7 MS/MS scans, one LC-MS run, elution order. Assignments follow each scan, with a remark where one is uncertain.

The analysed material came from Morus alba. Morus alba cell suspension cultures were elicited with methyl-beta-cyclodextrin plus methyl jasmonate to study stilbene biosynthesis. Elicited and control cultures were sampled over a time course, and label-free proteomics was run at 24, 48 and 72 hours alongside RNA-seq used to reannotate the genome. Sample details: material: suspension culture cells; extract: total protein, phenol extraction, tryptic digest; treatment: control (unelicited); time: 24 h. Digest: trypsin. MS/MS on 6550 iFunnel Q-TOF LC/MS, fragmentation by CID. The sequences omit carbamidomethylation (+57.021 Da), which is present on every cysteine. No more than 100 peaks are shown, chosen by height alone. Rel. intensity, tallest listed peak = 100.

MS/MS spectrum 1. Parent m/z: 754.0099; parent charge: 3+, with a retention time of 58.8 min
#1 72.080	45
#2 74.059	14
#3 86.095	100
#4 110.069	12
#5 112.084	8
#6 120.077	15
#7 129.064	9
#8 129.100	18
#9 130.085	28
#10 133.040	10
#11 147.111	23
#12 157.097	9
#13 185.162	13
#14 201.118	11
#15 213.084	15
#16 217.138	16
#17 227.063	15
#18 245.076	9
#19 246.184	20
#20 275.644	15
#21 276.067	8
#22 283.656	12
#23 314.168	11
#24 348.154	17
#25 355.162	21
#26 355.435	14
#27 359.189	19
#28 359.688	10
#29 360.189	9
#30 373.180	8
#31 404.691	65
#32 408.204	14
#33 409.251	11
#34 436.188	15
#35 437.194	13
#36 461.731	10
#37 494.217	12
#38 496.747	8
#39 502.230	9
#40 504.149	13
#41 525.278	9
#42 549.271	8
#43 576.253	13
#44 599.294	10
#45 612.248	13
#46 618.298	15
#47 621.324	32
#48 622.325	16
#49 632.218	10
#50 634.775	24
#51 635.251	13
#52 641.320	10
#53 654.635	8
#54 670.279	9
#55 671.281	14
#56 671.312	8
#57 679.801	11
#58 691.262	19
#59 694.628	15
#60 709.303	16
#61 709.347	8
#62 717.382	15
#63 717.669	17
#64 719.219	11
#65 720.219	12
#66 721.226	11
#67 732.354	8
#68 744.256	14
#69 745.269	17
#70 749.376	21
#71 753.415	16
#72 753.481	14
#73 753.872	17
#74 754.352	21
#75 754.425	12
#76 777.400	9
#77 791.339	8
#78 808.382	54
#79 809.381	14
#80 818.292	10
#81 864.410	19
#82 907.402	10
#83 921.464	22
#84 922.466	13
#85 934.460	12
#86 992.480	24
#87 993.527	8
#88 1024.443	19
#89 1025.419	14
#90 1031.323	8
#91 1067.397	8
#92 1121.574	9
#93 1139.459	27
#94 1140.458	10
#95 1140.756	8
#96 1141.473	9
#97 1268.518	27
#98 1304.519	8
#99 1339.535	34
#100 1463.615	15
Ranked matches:
1. (+27.99)-HAAQLCVLAEDCDQPDYVK 35%
Explained peaks: 72.080 imm. V, 74.059 y1^2+, 86.095 imm. L/I, 110.069 imm. H, 129.100 y1-18, 130.085 y1-17, 147.111 y1, 245.076 int ED, 246.184 y2, 314.168 int LAE, 355.162 b6^2+, 404.691 b7^2+, 409.251 y3, 436.188 b4, 496.747 b9^2+, 549.271 b5, 621.324 y5, 622.325 y5 isotope, 670.279 y11^2+, 709.303 b6, 732.354 y6-17, 749.376 y6, 791.339 b7-17, 808.382 b7, 809.381 b7 isotope, 864.410 y7, 921.464 b8, 922.466 b8 isotope, 992.480 b9, 1024.443 y8, 1139.459 y9, 1140.458 y9 isotope, 1268.518 y10, 1339.535 y11

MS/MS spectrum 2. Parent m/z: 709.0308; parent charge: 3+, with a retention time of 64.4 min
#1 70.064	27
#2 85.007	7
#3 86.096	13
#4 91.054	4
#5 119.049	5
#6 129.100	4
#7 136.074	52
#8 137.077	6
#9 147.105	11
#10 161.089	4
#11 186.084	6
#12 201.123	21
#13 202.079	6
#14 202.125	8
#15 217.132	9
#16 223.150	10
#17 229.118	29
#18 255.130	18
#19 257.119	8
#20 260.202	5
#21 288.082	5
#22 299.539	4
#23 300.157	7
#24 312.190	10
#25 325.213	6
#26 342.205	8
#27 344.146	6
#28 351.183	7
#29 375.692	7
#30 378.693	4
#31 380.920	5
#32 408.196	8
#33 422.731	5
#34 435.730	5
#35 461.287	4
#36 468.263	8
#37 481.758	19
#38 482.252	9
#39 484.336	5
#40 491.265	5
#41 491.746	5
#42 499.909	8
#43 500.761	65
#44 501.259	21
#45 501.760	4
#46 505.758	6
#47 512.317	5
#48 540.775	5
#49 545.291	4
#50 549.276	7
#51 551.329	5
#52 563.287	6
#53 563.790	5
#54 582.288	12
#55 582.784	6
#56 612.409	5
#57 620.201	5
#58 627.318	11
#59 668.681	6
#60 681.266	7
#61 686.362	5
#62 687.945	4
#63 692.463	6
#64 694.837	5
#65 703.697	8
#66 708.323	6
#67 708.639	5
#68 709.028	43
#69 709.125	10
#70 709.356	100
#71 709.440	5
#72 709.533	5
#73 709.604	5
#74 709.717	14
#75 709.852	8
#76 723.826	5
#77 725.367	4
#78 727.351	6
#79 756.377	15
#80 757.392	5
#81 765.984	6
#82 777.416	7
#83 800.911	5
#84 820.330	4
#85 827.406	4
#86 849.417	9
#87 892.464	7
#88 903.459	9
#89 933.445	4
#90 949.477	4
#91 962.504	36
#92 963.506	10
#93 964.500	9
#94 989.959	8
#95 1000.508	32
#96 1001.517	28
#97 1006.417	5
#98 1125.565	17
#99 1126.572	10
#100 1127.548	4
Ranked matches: none found

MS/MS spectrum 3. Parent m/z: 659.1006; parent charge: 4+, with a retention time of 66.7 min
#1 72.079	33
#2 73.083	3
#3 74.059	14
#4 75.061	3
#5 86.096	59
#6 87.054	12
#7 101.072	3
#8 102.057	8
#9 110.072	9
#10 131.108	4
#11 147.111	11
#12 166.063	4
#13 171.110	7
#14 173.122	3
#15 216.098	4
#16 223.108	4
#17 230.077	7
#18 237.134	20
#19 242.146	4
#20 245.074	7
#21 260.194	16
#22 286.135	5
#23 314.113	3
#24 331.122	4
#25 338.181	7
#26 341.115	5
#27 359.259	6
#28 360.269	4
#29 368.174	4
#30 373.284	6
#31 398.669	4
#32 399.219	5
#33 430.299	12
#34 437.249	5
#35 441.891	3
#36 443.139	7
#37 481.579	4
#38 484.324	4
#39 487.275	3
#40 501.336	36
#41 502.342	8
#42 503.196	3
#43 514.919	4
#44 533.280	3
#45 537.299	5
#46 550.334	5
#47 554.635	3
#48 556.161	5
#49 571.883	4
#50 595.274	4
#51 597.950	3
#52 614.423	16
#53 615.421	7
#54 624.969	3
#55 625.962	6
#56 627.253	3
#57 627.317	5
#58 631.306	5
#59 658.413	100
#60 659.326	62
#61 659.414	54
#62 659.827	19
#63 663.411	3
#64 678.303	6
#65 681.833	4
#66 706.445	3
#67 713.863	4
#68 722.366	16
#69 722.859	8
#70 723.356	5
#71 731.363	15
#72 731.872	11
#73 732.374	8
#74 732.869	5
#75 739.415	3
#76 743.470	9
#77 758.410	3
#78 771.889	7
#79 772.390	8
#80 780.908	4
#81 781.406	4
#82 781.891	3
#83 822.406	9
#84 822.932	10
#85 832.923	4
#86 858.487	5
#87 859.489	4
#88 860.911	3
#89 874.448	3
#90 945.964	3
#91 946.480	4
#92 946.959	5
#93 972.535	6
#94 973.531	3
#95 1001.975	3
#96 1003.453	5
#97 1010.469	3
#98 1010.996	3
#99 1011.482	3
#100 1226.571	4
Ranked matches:
1. VHTVLISTQHDETVTNDEIAAVLK 75%
Explained peaks: 72.079 imm. V, 73.083 imm. V isotope, 74.059 y1^2+, 86.096 imm. L/I, 87.054 imm. N, 110.072 imm. H, 147.111 y1, 171.110 int AV, 216.098 int TN, 230.077 int ND, 237.134 b2, 242.146 int AAV, 245.074 int DE, 260.194 y2, 331.122 int TND, 338.181 b3, 359.259 y3, 430.299 y4, 437.249 b4, 501.336 y5, 502.342 y5 isotope, 537.299 y10^2+, 550.334 b5, 614.423 y6, 615.421 y6 isotope, 663.411 b6, 722.366 b13-18^2+, 731.363 b13^2+, 743.470 y7, 771.889 b14-18^2+, 772.390 b14-17^2+, 780.908 b14^2+, 781.406 b14^2+ isotope, 822.406 b15-18^2+, 858.487 y8, 859.489 y8 isotope, 945.964 b17^2+, 972.535 y9, 973.531 y9 isotope, 1001.975 b18-17^2+, 1010.469 b18^2+

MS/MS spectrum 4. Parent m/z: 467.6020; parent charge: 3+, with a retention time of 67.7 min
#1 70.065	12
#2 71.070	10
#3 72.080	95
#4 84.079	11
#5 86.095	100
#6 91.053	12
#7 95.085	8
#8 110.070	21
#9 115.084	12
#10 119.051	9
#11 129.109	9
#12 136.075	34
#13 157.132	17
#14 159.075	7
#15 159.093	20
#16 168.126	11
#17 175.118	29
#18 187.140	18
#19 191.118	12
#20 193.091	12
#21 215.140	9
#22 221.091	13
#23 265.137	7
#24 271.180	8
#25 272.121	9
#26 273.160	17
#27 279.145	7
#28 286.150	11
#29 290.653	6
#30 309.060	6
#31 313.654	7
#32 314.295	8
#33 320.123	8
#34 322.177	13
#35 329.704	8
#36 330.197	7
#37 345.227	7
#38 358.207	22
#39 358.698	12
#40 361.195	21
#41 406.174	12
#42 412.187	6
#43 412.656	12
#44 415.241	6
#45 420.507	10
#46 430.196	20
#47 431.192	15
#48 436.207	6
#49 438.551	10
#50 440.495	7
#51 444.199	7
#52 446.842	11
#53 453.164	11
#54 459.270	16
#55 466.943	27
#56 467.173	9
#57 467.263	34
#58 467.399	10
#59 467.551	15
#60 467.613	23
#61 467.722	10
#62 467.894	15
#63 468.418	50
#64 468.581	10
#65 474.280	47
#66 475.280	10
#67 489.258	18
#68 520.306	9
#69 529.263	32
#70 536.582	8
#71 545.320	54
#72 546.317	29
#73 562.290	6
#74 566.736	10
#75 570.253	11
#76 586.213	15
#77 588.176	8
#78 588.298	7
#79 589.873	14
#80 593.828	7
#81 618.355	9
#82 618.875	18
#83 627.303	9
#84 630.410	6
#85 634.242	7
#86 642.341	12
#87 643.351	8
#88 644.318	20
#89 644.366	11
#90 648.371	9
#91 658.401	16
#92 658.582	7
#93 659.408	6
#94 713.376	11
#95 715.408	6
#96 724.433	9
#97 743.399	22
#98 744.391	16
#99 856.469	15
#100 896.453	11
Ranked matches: unknown

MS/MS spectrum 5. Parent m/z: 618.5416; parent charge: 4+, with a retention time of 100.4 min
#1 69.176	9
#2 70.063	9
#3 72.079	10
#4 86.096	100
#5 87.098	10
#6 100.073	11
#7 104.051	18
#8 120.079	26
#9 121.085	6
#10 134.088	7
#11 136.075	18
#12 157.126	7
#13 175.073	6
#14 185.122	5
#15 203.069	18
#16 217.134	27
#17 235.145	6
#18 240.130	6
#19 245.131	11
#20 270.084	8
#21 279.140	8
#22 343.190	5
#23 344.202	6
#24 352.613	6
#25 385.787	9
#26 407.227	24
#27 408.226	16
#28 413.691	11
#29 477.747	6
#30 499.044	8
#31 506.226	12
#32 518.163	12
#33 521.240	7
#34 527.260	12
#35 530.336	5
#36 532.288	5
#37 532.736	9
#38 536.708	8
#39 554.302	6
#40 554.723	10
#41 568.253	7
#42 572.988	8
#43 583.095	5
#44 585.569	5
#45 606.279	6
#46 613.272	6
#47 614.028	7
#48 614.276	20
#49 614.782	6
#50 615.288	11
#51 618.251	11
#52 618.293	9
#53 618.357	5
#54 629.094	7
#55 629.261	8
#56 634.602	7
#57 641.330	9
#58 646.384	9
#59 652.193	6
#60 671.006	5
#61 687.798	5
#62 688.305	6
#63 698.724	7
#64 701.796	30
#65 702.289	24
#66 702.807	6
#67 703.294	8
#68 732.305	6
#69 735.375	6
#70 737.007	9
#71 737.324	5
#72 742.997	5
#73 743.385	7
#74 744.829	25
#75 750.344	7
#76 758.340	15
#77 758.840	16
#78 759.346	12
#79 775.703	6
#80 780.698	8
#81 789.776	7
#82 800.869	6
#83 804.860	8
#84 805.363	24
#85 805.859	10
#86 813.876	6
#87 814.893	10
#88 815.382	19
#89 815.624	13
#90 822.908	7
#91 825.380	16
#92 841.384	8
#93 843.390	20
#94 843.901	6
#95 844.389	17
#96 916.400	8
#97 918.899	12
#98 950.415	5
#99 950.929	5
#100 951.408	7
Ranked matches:
1. MLVYQDLLSGDELLSDSFPYK and a calcium ion in place of two protons (+37.947 Da), position not fixed by the fragments 40%
Explained peaks: 70.063 imm. P, 72.079 imm. V, 86.096 imm. L/I, 87.098 imm. L/I isotope, 104.051 imm. M, 120.079 imm. F, 136.075 imm. Y, 217.134 a2, 245.131 b2, 344.202 b3, 407.227 y3, 413.691 y7-17^2+, 506.226 int VYQD, 554.302 y4, 614.028 parent-18^4+, 614.276 parent-17^4+, 641.330 y5, 750.344 b6, 804.860 y14^2+, 825.380 y7-18, 843.390 y7, 844.389 y7 isotope, 918.899 y16^2+

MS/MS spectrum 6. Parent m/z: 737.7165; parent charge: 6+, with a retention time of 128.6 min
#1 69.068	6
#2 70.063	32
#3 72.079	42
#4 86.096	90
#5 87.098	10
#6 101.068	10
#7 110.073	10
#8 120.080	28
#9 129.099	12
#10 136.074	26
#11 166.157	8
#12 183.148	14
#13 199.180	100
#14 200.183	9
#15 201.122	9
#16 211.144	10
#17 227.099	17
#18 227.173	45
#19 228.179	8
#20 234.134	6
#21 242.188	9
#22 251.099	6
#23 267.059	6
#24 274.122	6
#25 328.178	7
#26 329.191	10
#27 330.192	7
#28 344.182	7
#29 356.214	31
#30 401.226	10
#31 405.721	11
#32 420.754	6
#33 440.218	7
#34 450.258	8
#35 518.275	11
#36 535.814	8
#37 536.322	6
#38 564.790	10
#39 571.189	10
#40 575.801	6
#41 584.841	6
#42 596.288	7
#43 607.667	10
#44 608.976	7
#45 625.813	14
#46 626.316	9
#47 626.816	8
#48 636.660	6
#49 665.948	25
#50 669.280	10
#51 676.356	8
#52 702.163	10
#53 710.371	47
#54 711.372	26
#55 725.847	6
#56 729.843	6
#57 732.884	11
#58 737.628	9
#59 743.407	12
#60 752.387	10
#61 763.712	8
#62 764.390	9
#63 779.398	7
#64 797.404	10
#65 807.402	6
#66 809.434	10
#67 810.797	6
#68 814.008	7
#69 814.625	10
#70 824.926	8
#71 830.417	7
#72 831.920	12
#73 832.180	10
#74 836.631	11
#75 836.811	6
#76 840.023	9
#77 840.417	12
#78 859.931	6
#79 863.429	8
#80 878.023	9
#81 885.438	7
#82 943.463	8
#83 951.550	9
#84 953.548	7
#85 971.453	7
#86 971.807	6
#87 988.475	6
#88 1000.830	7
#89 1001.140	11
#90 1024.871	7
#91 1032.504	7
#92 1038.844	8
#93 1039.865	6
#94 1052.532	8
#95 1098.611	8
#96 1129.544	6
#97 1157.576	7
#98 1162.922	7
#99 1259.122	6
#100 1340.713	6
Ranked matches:
1. LLEPIKEQFPIISYADFYQLAGVVAVEVTGGPEVPFHPGR with a calcium ion in place of two protons (+37.947 Da); the site is not settled 40%
Explained peaks: 70.063 imm. P, 72.079 imm. V, 86.096 imm. L/I, 87.098 imm. L/I isotope, 110.073 imm. H, 120.080 imm. F, 136.074 imm. Y, 183.148 int PI-28, 199.180 a2, 200.183 a2 isotope, 201.122 int IS, 211.144 int PI, 227.173 b2, 228.179 b2 isotope, 329.191 y3, 356.214 b3, 518.275 y9^2+, 596.288 y5-17, 625.813 y12^2+, 626.316 y12^2+ isotope, 626.816 y12^2+ 2nd isotope, 710.371 y6, 711.372 y6 isotope, 743.407 int PIKEQF, 809.434 y7, 824.926 y16^2+, 951.550 b8, 971.807 y27^3+, 1000.830 y28^3+, 1098.611 b9, 1157.576 y32^3+

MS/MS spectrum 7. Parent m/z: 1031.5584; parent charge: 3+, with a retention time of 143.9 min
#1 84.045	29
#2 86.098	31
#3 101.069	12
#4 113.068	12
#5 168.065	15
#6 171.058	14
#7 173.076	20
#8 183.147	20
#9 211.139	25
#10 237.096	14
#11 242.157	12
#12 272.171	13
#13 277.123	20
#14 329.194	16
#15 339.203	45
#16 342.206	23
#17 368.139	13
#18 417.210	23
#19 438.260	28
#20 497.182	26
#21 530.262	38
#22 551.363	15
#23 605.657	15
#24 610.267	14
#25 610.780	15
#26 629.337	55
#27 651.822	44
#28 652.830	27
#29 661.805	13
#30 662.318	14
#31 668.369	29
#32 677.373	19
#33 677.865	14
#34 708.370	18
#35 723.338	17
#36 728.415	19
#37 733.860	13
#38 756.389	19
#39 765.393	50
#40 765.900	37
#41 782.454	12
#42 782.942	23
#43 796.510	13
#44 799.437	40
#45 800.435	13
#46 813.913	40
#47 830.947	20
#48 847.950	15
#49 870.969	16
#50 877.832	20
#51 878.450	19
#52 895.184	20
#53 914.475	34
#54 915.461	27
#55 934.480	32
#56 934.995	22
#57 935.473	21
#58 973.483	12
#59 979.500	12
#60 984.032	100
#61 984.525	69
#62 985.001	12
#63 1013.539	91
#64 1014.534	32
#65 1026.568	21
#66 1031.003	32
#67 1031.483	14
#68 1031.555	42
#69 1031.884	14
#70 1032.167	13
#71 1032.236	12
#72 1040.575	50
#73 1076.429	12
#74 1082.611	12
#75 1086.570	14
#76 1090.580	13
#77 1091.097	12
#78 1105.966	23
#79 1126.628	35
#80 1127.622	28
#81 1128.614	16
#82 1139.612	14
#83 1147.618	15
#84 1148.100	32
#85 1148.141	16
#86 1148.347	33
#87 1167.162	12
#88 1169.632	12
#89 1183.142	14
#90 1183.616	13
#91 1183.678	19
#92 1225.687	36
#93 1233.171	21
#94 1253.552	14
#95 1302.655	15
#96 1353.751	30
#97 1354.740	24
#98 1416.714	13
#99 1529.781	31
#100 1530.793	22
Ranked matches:
1. (+27.99)-HAMEIIHLLTDLNPIQVIVDAVVNSGPR 50%
Explained peaks: 84.045 imm. E-18, 86.098 imm. L/I, 237.096 b2, 272.171 y2, 329.194 y3, 339.203 int PIQ, 368.139 b3, 497.182 b4, 530.262 y5, 610.267 b5, 629.337 y6, 651.822 b11^2+, 668.369 y13-18^2+, 677.373 y13^2+, 708.370 b12^2+, 723.338 b6, 728.415 y7, 756.389 b13-18^2+, 765.393 b13^2+, 765.900 b13^2+ isotope, 782.454 y15^2+, 799.437 y8, 800.435 y8 isotope, 813.913 b14^2+, 830.947 y16-17^2+, 914.475 y9, 934.480 b16^2+, 973.483 b8, 984.032 b17^2+, 984.525 b17^2+ isotope, 1013.539 y10, 1014.534 y10 isotope, 1031.555 parent^3+, 1031.884 parent^3+ isotope, 1040.575 b18^2+, 1086.570 b9, 1126.628 y11, 1127.622 y11 isotope, 1147.618 b20^2+, 1169.632 b10-18, 1183.142 b21^2+, 1225.687 y12, 1302.655 b11, 1353.751 y13, 1529.781 b13, 1530.793 b13 isotope